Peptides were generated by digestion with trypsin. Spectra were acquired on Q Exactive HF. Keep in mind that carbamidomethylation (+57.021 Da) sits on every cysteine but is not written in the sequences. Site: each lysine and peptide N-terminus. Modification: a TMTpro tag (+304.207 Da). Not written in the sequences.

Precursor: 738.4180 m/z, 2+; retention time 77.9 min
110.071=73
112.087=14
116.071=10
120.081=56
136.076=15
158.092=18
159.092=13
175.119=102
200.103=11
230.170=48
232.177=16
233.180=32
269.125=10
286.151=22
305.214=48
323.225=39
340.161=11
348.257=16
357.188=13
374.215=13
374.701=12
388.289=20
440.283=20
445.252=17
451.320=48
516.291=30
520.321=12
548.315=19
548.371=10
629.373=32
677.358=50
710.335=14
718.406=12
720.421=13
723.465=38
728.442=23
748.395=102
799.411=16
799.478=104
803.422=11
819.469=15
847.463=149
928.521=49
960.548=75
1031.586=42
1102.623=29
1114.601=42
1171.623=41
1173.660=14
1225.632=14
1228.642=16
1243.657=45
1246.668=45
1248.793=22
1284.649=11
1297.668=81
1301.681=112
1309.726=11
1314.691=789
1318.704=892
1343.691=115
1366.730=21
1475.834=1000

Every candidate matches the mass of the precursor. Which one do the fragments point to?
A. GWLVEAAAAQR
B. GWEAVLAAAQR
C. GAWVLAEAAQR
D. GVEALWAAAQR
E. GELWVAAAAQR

GWEAVLAAAQR, option B. b and y ions with a match: 11 for A, 17 for B, 7 for C, 9 for D and 9 for E.

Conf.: near certain
Marked peaks: 175.119 -> y1 | 374.215 -> y3 | 445.252 -> y4 | 516.291 -> y5 | 629.373 -> y6 | 728.442 -> y7 | 799.478 -> y8 | 928.521 -> y9 | 1114.601 -> y10 | 548.315 -> b2 | 677.358 -> b3 | 748.395 -> b4 | 847.463 -> b5 | 960.548 -> b6 | 1031.586 -> b7 | 1102.623 -> b8 | 1173.660 -> b9 | 158.092 -> y1-17 | 286.151 -> y2-17 | 357.188 -> y3-17 | 520.321 -> a2 | 819.469 -> a5 | 1475.834 -> precursor | 112.087 -> imm. R-17 | 159.092 -> imm. W | 305.214 -> whole tag